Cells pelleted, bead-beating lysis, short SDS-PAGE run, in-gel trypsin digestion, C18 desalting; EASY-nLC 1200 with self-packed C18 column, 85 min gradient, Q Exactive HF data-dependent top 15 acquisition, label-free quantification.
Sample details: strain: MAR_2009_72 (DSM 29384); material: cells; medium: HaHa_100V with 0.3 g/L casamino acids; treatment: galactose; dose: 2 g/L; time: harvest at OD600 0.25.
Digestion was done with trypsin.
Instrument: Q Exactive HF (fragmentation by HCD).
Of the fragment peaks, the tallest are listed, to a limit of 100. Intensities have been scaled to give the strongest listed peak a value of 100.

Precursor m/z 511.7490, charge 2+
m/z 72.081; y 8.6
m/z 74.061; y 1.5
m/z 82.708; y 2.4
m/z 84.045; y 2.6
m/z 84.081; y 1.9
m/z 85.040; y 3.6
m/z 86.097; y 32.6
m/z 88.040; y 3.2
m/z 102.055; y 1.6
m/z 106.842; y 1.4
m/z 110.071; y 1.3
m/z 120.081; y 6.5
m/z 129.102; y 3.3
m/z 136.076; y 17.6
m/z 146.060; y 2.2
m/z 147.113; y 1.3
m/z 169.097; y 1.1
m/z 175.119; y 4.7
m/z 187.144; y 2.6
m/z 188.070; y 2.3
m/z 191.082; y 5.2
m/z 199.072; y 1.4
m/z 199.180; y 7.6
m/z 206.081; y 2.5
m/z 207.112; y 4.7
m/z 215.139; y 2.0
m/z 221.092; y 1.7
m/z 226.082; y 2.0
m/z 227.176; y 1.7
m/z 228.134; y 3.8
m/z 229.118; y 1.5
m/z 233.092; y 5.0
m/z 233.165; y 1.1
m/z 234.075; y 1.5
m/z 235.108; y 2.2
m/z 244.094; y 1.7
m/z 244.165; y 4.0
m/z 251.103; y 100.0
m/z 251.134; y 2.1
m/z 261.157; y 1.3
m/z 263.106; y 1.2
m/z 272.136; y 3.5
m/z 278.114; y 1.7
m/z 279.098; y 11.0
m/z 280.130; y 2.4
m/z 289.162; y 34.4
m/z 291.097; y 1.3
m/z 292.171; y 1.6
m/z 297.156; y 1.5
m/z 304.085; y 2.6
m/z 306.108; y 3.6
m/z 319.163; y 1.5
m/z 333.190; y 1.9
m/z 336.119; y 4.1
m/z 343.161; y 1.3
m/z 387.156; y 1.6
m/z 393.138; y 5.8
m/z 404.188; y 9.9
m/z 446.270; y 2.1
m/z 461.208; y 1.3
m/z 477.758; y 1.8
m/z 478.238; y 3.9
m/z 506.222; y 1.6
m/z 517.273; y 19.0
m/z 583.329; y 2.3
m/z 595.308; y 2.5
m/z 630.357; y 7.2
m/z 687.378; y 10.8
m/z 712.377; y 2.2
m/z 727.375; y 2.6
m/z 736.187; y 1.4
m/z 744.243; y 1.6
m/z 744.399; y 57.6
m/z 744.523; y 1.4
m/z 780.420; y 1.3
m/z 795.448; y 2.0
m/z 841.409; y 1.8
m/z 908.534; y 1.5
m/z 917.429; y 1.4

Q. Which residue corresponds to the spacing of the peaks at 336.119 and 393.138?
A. With a residue mass of 57.021, glycine (G) matches the gap of 57.019.

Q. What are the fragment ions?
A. 175.119 = y1 | 289.162 = y2 | 404.188 = y3 | 517.273 = y4 | 630.357 = y5 | 687.378 = y6 | 744.399 = y7 | 279.098 = b2 | 336.119 = b3 | 393.138 = b4 | 506.222 = b5 | 272.136 = y2-NH3 | 727.375 = y7-NH3 | 88.040 = a1 | 251.103 = a2 | 199.180 = LL-CO internal | 221.092 = YG internal | 227.176 = LL internal | 228.134 = GGL internal | 229.118 = LD internal | 278.114 = YGG internal | 343.161 = LDN internal | 86.097 = L/I immonium | 136.076 = Y immonium

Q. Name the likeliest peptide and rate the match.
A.
- DYGGLLDNR, 99%